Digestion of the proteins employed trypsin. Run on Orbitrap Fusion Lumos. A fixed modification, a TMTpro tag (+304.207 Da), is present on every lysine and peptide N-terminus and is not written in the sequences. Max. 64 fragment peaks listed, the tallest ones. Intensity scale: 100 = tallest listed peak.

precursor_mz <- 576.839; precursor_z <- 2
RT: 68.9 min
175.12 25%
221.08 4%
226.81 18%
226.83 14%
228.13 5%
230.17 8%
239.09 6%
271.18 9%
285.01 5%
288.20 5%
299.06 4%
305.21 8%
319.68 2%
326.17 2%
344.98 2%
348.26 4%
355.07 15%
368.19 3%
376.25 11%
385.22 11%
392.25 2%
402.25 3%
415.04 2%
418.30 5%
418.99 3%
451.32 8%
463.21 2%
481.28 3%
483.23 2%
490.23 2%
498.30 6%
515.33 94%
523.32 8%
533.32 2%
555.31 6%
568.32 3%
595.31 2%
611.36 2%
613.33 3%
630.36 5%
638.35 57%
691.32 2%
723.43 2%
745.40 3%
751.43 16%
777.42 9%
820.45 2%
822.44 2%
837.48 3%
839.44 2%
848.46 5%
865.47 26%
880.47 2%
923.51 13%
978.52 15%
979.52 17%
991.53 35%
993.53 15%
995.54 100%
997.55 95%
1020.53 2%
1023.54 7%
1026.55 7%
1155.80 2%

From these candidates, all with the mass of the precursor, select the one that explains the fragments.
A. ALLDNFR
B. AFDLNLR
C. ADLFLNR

AFDLNLR, choice B. b and y ions with a match: 3 for A, 11 for B and 5 for C.

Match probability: 0.99
Matched peaks: y1 (175.12), y2-NH3 (271.18), y2 (288.20), tag ion (305.21), a1 (348.26), b1 (376.25), y3-NH3 (385.22), y3 (402.25), internal FDLN (490.23), y4-NH3 (498.30), y4 (515.33), b2 (523.32), prec-NH3(2+) (568.32), y5-NH3 (613.33), y5 (630.36), b3 (638.35), a4 (723.43), b4 (751.43), y6 (777.42), a5 (837.48), b5 (865.47)